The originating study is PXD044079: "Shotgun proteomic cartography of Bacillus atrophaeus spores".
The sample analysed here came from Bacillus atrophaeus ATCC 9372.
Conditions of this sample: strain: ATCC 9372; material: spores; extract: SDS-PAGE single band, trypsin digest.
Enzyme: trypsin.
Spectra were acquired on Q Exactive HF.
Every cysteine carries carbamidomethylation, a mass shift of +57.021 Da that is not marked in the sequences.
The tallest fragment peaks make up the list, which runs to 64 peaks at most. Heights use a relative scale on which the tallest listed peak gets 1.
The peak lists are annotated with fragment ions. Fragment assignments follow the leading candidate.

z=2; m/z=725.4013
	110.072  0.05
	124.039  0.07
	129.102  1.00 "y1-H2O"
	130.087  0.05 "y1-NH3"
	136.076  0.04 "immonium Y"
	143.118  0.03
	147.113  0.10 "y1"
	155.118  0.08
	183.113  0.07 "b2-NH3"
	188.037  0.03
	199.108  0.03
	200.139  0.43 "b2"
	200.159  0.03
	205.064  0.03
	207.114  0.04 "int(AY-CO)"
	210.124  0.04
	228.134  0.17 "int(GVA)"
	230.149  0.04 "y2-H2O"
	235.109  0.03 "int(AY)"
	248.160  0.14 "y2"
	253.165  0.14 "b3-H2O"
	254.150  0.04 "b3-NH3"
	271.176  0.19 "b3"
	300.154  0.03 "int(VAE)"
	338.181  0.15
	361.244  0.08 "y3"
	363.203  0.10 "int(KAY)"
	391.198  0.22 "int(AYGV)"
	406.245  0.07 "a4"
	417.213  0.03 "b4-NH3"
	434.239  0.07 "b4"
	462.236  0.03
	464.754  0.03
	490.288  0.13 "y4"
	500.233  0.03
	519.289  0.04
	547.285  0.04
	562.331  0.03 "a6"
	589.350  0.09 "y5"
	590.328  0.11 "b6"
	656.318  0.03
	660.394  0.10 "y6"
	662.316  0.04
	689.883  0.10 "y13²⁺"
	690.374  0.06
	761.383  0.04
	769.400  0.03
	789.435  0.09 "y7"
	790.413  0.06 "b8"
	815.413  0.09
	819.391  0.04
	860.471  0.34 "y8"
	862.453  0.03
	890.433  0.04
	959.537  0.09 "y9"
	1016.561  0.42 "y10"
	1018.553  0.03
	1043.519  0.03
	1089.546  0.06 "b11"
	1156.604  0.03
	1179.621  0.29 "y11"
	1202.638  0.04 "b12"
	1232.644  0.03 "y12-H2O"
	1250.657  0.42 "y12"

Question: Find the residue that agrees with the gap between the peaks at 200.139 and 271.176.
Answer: The separation is 71.037, consistent with alanine (A) at residue mass 71.037.

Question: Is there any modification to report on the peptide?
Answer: The answer is no.

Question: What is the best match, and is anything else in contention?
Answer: AKAYGVAEAVELTK
Probability correct: 0.99
Could also be: none found

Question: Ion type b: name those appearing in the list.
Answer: b2, b3, b4, b6, b8, b11 and b12.

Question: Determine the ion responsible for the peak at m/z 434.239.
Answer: m/z 434.239 represents b4, namely the first 4 residues (AKAY), charge 1+.